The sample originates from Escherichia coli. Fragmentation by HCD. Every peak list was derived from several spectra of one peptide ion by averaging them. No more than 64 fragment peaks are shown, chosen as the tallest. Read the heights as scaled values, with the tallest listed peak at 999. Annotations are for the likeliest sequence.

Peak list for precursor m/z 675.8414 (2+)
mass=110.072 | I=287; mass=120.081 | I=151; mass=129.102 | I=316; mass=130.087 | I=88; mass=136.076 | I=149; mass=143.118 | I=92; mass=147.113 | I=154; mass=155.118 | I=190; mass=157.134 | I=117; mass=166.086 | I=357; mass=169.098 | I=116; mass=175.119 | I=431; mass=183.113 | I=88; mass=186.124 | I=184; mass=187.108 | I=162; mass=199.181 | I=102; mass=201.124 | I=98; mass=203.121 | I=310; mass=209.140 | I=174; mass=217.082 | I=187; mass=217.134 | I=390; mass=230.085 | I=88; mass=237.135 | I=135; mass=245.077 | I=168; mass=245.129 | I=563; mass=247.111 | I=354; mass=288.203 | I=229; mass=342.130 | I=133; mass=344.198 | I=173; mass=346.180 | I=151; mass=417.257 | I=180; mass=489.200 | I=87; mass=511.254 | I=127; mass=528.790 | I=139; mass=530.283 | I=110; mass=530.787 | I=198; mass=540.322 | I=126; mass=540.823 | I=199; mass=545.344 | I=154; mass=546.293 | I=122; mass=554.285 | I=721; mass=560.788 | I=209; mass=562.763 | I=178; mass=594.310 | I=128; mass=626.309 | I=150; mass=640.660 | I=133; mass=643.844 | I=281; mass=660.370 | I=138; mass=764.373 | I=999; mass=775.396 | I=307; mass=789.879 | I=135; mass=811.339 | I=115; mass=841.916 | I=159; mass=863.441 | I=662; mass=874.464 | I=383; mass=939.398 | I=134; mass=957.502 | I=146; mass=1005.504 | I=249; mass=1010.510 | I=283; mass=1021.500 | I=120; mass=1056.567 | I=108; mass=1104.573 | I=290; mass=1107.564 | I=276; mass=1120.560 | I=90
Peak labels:
- 175.119: y1
- 183.113: b2-CH4SO
- 247.111: b2
- 288.203: y2
- 346.180: b3
- 545.344: y4
- 594.310: y10-CH4SO++
- 626.309: y10++
- 643.844: precursor-CH4SO++
- 660.370: y5
- 775.396: y6
- 874.464: y7
- 1005.504: y8
- 1104.573: y9
Peptide: VM(+15.99)VMVDDKELR, probability 0.98
Molecular formula: C56H99N15O19S2
Monoisotopic mass: 1349.6683 Da
Explained intensity: 24%
Protein: Glycine--tRNA ligase beta subunit (glyS, P00961)
Residues: 655-665
Protein's organism: Escherichia coli